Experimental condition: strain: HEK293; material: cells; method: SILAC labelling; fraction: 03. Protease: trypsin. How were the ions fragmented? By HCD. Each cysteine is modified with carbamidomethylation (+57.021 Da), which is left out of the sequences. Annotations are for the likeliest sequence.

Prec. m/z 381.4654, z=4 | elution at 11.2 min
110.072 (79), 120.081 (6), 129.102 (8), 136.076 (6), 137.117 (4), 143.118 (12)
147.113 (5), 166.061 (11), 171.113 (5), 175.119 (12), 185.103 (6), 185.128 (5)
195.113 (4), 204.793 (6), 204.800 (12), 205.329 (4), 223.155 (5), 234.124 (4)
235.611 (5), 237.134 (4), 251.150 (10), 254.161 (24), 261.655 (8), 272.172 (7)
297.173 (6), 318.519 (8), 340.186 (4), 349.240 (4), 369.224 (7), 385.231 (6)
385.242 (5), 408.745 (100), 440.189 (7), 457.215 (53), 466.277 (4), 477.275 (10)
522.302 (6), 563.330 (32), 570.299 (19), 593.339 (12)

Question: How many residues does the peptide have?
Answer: A total of 13 residues.

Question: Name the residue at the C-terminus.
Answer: Arginine, written R.

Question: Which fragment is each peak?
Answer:
  175.119 y(1) +R
  272.172 y(2) +P
  369.224 y(3) +P
  466.277 y(4) +P
  563.330 y(5) +P
  408.745 y(7)^2+ +PR
  477.275 y(8)^2+ +H
  318.519 y(8)^3+
  457.215 b(4)
  570.299 b(5) +I
  254.161 y(2)-18
  440.189 b(4)-17
  195.113 PP internal
  223.155 IH-28 internal
  251.150 IH internal
  110.072 imm(H)

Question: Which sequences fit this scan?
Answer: QRGDIHPRPPPPR (prob. 99%)

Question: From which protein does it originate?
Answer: Transcriptional activator GLI3 (GLI3, P10071), residues 642 to 654.

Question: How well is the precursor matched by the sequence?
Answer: A theoretical m/z of 381.4642 puts the error at +3.2 ppm.